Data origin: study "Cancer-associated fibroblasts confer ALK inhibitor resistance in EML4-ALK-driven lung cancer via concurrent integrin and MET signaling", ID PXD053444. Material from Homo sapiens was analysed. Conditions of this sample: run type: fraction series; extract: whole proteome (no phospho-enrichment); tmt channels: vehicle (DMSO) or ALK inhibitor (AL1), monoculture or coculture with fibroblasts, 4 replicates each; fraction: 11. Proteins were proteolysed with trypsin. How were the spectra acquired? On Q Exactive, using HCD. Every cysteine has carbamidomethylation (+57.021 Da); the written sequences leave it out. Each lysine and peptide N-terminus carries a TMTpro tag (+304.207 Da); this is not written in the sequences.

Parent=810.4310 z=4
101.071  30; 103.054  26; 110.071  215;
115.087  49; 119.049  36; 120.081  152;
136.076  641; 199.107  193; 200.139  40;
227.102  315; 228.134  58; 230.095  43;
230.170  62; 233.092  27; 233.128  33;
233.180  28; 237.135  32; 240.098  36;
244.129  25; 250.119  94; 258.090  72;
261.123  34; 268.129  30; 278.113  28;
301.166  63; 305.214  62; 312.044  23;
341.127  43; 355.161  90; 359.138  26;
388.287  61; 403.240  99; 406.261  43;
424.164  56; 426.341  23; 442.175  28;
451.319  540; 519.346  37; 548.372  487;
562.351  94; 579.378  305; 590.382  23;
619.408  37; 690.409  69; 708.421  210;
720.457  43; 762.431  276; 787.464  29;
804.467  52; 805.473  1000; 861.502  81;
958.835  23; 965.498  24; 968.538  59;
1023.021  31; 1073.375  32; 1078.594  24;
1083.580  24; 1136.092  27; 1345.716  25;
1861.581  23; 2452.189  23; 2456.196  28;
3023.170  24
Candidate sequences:
1. TLAGDVHIVRGDFDENLNYPEQK, probability 99%
Chemical formula: C131[13C]14H226N34[15N]4O45
Theoretical neutral mass: 3237.6915 Da
Share of listed intensity explained: 75%
Bonds covered: 11 of 22
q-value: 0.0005
Species: Homo sapiens
Precursor neutral mass: 3237.695 Da
What each peak is:
451.32,y1
579.38,y2
708.42,y3
805.47,y4
403.24,y4^2+
968.54,y5
406.26,b1
519.35,b2
590.38,b3
762.43,b5
861.50,b6
965.50,b15^2+
1136.09,b18^2+
562.35,y2-NH3
690.41,y3-H2O
787.46,y4-H2O
199.11,int(PE-CO)
200.14,int(NL-CO)
227.10,int(PE)
228.13,int(NL)
233.13,int(YP-CO)
237.14,int(VH)
250.12,int(NY-CO)
261.12,int(YP)
278.11,int(NY)
355.16,int(PEQ)
101.07,imm. Q
110.07,imm. H
120.08,imm. F
136.08,imm. Y
305.21,cleaved tag